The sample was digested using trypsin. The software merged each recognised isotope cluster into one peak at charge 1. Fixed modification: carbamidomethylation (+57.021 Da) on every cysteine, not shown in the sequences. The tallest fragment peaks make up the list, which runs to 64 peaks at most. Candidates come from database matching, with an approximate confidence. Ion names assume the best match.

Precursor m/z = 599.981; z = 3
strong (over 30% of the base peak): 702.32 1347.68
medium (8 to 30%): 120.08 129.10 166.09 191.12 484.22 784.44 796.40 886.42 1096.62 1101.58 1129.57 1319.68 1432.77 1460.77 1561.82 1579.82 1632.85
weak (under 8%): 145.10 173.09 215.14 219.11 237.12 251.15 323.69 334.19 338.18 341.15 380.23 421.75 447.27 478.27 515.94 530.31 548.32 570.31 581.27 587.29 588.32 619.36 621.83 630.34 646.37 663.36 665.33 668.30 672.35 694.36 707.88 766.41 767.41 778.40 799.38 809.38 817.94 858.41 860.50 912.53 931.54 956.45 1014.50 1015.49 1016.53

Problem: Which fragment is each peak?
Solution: 166.09 = y1 | 237.12 = y2 | 338.18 = y3 | 588.32 = y5 | 784.44 = y7 | 912.53 = y8 | 1096.62 = y10 | 1579.82 = y14 | 219.11 = b2 | 587.29 = b5 | 702.32 = b6 | 799.38 = b7 | 886.42 = b8 | 1014.50 = b9 | 1347.68 = b12 | 1460.77 = b13 | 1561.82 = b14 | 1632.85 = b15 | 570.31 = y5-H2O | 766.41 = y7-H2O | 665.33 = b12-H2O++ | 191.12 = a2 | 858.41 = a8 | 1319.68 = a12 | 1432.77 = a13 | 145.10 = int. TA-CO | 173.09 = int. TA | 215.14 = int. LT | 251.15 = int. HL | 334.19 = int. PVH | 447.27 = int. PVHL | 484.22 = int. PRDD | 548.32 = int. PVHLT | 581.27 = int. PRDDP | 619.36 = int. PVHLTA | 646.37 = int. PSKPVH | 668.30 = int. PRDDPS | 120.08 = F immonium

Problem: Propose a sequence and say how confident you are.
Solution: AFPRDDPSKPVHLTAF
Confidence in the match: 99%
Other contenders: n/a

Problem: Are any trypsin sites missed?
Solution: n = 1; after R4.

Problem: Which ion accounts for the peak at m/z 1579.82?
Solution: m/z: 1579.82 | Ion: y14 | Description: the last 14 residues (PRDDPSKPVHLTAF), charge 1+

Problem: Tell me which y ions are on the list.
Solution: y1, y2, y3, y5, y7, y8, y10 and y14.